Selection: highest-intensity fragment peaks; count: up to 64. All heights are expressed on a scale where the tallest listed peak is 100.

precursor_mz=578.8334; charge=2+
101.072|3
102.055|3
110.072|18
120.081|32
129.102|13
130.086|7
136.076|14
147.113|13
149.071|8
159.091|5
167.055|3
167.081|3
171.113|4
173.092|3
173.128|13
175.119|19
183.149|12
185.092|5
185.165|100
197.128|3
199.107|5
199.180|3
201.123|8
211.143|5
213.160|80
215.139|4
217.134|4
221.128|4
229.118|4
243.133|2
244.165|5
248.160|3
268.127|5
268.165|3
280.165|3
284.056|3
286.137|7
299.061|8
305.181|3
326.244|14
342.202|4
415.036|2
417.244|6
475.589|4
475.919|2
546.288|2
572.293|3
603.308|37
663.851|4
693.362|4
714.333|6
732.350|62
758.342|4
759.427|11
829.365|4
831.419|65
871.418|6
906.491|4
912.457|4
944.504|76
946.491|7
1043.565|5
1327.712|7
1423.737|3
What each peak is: 175.119 -> y(1), 417.244 -> y(3), 546.288 -> y(4), 603.308 -> y(5), 732.350 -> y(6), 831.419 -> y(7), 944.504 -> y(8), 1043.565 -> y(9), 213.160 -> b(2), 326.244 -> b(3), 714.333 -> y(6)-H2O, 185.165 -> a(2), 201.123 -> int. VE-CO, 215.139 -> int. EL-CO, 229.118 -> int. VE, 243.133 -> int. EL, 268.127 -> int. VEG-H2O, 286.137 -> int. VEG, 342.202 -> int. IVE, 102.055 -> Imm-E
ID: LVIVEGELER, 0.99
Formula: C51H89N13O17
Theoretical neutral mass: 1155.6499 Da
Bonds covered: 8 of 9
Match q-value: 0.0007
Measured neutral mass: 1155.652 Da
Order taken from the database: L8-E9

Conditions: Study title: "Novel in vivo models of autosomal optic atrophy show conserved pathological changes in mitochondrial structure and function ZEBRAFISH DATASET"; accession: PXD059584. The biological source of the sample is Danio rerio. Sample conditions: material: larval heads. The peptides result from digestion with trypsin. Spectrometer: Q Exactive. The software merged each recognised isotope cluster into one peak at charge 1.